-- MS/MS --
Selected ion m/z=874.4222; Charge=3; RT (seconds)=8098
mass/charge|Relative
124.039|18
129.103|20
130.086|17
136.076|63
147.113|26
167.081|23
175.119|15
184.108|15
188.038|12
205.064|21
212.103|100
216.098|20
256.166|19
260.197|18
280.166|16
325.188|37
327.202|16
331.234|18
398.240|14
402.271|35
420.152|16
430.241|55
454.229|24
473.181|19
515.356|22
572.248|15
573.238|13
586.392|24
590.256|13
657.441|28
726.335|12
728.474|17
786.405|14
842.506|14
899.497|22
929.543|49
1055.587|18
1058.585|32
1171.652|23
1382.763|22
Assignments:
147.113  y1 +K
260.197  y2 +I
331.234  y3 +A
402.271  y4 +A
515.356  y5 +L
586.392  y6 +A
728.474  y8 +AA
842.506  y9 +N
929.543  y10 +S
1058.585  y11 +E
1382.763  y14 +PNL
205.064  b2 +GM[+15.9949]
420.152  b4 +NT
590.256  b6 +AV
129.103  y1-H2O
130.086  y1-NH3
473.181  b5-H2O
572.248  b6-H2O
573.238  b6-NH3
184.108  int. PN-CO
212.103  int. PN
216.098  int. NT
256.166  int. AAL
325.188  int. PNL
327.202  int. AAAL
454.229  int. PNLE
136.076  Imm-Y
First choice: GM[+15.9949]NTAVGDEGGYAPNLESNAAALAAIK
Match probability: 0.99
Mods: oxidation on M2
Precursor error: +0.3 ppm
Explained intensity: 72%
Species: Proteus mirabilis
Stretches of unproven order: G1-M2, N3-T4, A5-V6, G7-A13, P14-L16

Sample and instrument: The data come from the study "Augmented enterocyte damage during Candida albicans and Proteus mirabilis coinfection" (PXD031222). Species in the dataset: Candida albicans and Proteus mirabilis HI4320. The sample: strain: HI4320; medium: KBM cell culture medium; treatment: none (unconditioned medium); time: 5 h. The digesting enzyme was trypsin. MS used: Q Exactive HF.